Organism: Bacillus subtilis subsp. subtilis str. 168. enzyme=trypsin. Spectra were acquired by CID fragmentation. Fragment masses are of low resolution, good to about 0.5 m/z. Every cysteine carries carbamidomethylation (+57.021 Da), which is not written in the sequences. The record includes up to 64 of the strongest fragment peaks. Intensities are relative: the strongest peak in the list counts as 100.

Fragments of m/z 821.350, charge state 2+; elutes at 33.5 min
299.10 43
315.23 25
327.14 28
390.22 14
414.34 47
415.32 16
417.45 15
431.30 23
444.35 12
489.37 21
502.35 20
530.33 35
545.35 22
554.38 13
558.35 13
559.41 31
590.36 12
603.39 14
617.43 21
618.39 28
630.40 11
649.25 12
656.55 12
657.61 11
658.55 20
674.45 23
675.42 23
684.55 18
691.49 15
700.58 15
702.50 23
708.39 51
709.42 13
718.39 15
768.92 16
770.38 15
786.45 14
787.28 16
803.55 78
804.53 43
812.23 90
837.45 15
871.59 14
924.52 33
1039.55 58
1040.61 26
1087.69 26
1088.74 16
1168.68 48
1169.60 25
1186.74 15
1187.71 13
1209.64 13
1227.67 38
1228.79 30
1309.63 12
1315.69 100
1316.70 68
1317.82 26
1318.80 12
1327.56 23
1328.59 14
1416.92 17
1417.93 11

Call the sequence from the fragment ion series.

Precursor m/z 821.350, charge 2+, neutral mass 1640.685 Da.

y ladder as read from the C-terminus, with water plus a proton (19.018) as the base:
y? 315.23: +296.21 = an unread stretch
y? 444.35: +129.12 = E
y? 545.35: +101.00 = T
y? 708.39: +163.04 = Y
y? 837.45: +129.06 = E
y? 924.52: +87.07 = S
y? 1039.55: +115.03 = D
y? 1168.68: +129.13 = E
y? 1315.69: +147.01 = F
Remainder from the last y ion to MH+: 326.00 = a mass that would fit Y + Y

b ions in order from the N-terminus, measured from a proton (1.007):
b2 327.14: +326.13 = a mass that would fit Y + Y
b4 603.39: +276.25 = a mass that would fit E + F, or E + M(+15.99), or L/I + Y
b5 718.39: +115.00 = D
b? 1327.56: +609.17 = an unread stretch
End of the b ladder to MH+ - H2O: 296.12 = an unread stretch

The steps fix [gap 326.13]FEDSEYTE[gap 296.21], where a mass stands for residues that they leave open.

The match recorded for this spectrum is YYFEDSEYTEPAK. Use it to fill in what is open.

326.13 = YY (calculated 326.127)
296.21 = PAK (calculated 296.185)
Its calculated mass is 1640.688 Da, and the precursor gives 1640.685.

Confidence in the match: high
Interpreted peaks: 299.10 -> a2, 315.23 -> y3, 327.14 -> b2, 444.35 -> y4, 545.35 -> y5, 603.39 -> b4, 658.55 -> y11^2, 708.39 -> y6, 709.42 -> y6 iso1, 718.39 -> b5, 787.28 -> b6-18, 812.23 -> precursor-18^2, 837.45 -> y7, 924.52 -> y8, 1039.55 -> y9, 1040.61 -> y9 iso1, 1168.68 -> y10, 1169.60 -> y10 iso1, 1309.63 -> b10-18, 1315.69 -> y11, 1316.70 -> y11 iso1, 1327.56 -> b10, 1328.59 -> b10 iso1